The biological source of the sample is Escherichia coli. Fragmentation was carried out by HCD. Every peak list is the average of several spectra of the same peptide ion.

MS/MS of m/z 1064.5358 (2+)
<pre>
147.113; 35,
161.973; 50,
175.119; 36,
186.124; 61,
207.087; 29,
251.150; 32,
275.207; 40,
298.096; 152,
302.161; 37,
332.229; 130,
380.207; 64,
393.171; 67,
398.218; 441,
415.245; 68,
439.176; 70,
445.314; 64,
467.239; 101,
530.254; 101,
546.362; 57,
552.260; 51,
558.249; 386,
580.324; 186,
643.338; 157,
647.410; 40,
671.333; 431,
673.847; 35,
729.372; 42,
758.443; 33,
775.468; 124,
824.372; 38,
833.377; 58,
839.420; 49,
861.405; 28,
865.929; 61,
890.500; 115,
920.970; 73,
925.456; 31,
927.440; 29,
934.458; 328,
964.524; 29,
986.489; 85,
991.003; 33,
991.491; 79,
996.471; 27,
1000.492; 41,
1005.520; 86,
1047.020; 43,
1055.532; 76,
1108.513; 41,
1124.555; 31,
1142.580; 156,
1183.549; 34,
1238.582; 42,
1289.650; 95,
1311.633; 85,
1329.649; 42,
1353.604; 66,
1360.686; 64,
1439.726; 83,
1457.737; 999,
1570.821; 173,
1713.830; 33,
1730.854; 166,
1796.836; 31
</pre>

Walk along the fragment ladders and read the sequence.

A precursor at m/z 1064.5358 with charge 2+ means a neutral mass of 2127.057 Da.

y series, C-terminal residue first, counted from water plus a proton (19.018):
y1 147.113: +128.095 = K
y2 275.207: +128.094 = K
y3 332.229: +57.022 = G
y4 445.314: +113.085 = L/I
y5 546.362: +101.048 = T
y6 647.410: +101.048 = T
y7 775.468: +128.058 = Q
y8 890.500: +115.032 = D
y9 1005.520: +115.020 = D
y10 1142.580: +137.060 = H
y11 1289.650: +147.070 = F
y12 1360.686: +71.036 = A
y13 1457.737: +97.051 = P
y14 1570.821: +113.084 = L/I
y? 1730.854: +160.033 = tentatively C + G, order unknown
From the final y ion to the full peptide (MH+): 397.21 = unidentified residues

b fragments, read from the N-terminus, starting with one proton (1.007):
b? 398.218: +397.211 = unidentified residues
b? 558.249: +160.031 = tentatively C + G, order unknown
b? 671.333: +113.084 = L/I
b? 839.420: +168.087 = tentatively A + P, order unknown
b? 986.489: +147.069 = F
b? 1238.582: +252.093 = tentatively D + H, order unknown
b? 1353.604: +115.022 = D
b? 1796.836: +443.232 = unidentified residues
From the last b ion to the whole peptide (MH+ - H2O): 313.22 = unidentified residues

From these steps alone: <gap 397.211><gap 160.031>LPAFHDDQTTLGKK. Each L may be isoleucine.

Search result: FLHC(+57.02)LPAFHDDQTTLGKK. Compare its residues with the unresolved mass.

FLH weighs 397.211, for the gap of 397.211.
C(+57.02) weighs 160.031, for the gap of 160.031.
Whole peptide: calculated 2127.057 Da, measured 2127.057.

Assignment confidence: 99%
Fragment assignments: 147.113 (y1) | 275.207 (y2) | 332.229 (y3) | 445.314 (y4) | 546.362 (y5) | 647.410 (y6) | 775.468 (y7) | 890.500 (y8) | 1005.520 (y9) | 1142.580 (y10) | 1289.650 (y11) | 1360.686 (y12) | 1457.737 (y13) | 729.372 (y13++) | 1570.821 (y14) | 1730.854 (y15) | 865.929 (y15++) | 934.458 (y16++) | 991.003 (y17++) | 398.218 (b3) | 558.249 (b4) | 671.333 (b5) | 839.420 (b7) | 986.489 (b8) | 1238.582 (b10) | 1353.604 (b11) | 1796.836 (b15) | 927.440 (b16++) | 991.491 (b17++) | 758.443 (y7-NH3) | 1439.726 (y13-H2O) | 1713.830 (y15-NH3) | 925.456 (y16-H2O++) | 380.207 (b3-H2O) | 833.377 (b14-H2O++) | 530.254 (a4) | 643.338 (a5) | 1055.532 (precursor-H2O++) | 186.124 (internal GK) | 251.150 (internal LH) | 298.096 (internal HC(+57.02))